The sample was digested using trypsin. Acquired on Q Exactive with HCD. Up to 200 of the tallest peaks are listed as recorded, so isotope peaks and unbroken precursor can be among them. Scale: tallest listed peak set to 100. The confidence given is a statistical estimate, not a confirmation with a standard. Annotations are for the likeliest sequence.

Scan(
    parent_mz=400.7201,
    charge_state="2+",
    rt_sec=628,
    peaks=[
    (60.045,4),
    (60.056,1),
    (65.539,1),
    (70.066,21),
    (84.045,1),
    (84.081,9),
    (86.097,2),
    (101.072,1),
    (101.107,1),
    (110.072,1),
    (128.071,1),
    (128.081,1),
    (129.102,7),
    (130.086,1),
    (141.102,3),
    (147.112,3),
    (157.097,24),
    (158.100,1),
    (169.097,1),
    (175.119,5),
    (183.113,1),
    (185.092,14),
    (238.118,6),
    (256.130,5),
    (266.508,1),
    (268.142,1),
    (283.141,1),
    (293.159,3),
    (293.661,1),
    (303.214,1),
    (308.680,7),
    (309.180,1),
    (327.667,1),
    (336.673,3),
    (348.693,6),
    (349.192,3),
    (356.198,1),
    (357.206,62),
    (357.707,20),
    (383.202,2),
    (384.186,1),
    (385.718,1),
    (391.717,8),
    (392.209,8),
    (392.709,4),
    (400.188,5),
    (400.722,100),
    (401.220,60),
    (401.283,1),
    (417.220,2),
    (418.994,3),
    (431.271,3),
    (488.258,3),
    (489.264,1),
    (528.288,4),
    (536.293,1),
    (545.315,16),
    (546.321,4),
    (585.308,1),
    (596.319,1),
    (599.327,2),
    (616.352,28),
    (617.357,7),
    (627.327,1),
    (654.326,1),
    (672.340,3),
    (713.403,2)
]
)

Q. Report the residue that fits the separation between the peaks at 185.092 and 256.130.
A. A residue mass of 71.037, that of alanine (A), matches the observed gap of 71.038.

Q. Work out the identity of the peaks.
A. y1 147.112; y2 303.214; y3 431.271; y4 545.315; y5 616.352; y5++ 308.680; y6 713.403; y6++ 357.206; b2 185.092; b3 256.130; b6 654.326; b6++ 327.667; y1-H2O 129.102; y1-NH3 130.086; y4-NH3 528.288; y5-NH3 599.327; y6-NH3++ 348.693; b3-H2O 238.118; a1 60.045; a2 157.097; precursor-H2O++ 391.717; precursor-NH3++ 392.209; precursor++ 400.722; int. PA-CO 141.102; int. PA 169.097; int. PAN 283.141; immonium P 70.066; immonium Q-NH3 84.045; immonium K-NH3 84.081; immonium Q 101.072; immonium K 101.107; a2 iso1 158.100; y5++ iso1 309.180; y6-NH3++ iso1 349.192; y6++ iso1 357.707; precursor-NH3++ iso1 392.709; precursor++ iso1 401.220; y4 iso1 546.321; y5 iso1 617.357

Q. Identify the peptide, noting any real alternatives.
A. SPANQRK (99%)

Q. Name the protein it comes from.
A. Transcription intermediary factor 1-beta (TRIM28, Q13263), residues 697 to 703.

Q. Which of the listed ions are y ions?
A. y1, y2, y3, y4, y5 and y6.

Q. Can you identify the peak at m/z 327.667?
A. The peak at m/z 327.667 belongs to b6++, i.e. the first 6 residues (SPANQR), charge 2+.

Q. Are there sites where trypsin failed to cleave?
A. 1 in total, after R6.